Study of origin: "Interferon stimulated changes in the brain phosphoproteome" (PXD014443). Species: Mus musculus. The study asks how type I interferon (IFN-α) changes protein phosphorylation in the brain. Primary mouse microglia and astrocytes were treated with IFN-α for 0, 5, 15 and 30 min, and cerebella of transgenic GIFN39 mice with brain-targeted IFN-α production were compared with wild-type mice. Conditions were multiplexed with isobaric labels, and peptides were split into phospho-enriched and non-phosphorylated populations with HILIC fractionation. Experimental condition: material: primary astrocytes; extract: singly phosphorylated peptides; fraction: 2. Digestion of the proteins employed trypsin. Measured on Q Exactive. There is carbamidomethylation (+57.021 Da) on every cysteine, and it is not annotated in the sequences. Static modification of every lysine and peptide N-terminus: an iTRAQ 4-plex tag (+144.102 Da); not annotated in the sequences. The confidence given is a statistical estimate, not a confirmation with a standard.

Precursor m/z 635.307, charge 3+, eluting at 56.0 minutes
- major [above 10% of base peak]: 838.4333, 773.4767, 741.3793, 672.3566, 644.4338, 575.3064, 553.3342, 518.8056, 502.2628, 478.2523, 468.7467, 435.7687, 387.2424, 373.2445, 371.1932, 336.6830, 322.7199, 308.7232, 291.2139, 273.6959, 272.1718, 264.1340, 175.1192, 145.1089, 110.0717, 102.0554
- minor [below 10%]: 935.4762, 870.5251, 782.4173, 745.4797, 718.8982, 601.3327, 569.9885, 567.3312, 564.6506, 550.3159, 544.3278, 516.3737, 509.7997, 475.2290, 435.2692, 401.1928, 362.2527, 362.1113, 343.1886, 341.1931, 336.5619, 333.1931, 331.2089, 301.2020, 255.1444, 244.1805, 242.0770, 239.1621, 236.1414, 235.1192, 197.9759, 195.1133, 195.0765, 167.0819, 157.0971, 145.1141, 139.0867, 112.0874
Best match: VKQEPPS(+79.97)PPHS(+79.97)PR
Probability correct: 0.99
Modifications: phosphorylation on S7 and phosphorylation on S11; Elemental formula: C72[13C]6H128N22[15N]2O27P2; Theoretical neutral mass: 1902.8998 Da; Explained intensity: 59%; Backbone bonds with an ion: 7 of 12; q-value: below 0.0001; Protein: Heat shock factor protein 1 (Hsf1, P38532); Protein positions: 297-309; Precursor neutral mass: 1902.899 Da; Residues the ladder does not order: P6-S11
Fragment assignments:
272.1718,y2
435.7687,b5(2+)
387.2424,b4(2+)
773.4767,b4
575.3064,y5-98
145.1089,intact tag
672.3566,y6-98
518.8056,b7-98(2+)
322.7199,b3(2+)
175.1192,y1
110.0717,immonium H
336.6830,y6-98(2+)
644.4338,b3
102.0554,immonium E
478.2523,y4-98
567.3312,b8-98(2+)
362.1113,internal-PPS(+79.97)
745.4797,a4
244.1805,b1
341.1931,y3-98
235.1192,internal-PH
516.3737,b2
195.1133,internal-PP
870.5251,b5
255.1444,y2-17
112.0874,immonium R-17